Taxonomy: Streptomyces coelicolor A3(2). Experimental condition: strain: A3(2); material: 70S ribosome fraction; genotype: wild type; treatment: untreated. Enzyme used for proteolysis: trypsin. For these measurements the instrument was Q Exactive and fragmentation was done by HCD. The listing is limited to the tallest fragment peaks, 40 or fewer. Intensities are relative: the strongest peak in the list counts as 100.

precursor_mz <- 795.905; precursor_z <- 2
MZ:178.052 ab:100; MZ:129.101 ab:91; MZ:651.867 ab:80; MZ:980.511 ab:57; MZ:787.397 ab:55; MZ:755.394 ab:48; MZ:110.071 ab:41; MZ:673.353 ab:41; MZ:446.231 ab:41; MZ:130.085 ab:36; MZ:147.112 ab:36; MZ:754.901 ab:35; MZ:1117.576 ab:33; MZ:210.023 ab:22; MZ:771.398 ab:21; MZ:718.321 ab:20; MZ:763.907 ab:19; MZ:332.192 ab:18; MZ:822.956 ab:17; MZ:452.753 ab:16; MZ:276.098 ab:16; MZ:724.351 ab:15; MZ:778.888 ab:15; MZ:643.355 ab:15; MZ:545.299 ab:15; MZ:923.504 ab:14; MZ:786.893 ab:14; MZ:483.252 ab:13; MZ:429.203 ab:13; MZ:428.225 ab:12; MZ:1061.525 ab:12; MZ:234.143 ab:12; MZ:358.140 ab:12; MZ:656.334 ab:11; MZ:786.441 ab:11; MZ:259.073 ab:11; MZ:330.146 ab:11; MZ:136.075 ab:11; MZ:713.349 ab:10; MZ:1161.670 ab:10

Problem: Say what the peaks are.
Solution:
110.07,H immonium
129.10,y1-H2O
130.09,y1-NH3
147.11,y1
259.07,b2-NH3
276.10,b2
332.19,y3
358.14,b3-NH3
429.20,y4-NH3
446.23,y4
545.30,y5
656.33,y6-NH3
673.35,y6
763.91,precursor-CH4SO++
786.44,y7
786.89,precursor-H2O++
787.40,precursor-NH3++
923.50,y8
980.51,y9
1117.58,y10

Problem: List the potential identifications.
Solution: QM(ox)VVHGHIQVNGQK
Assignment confidence: very strong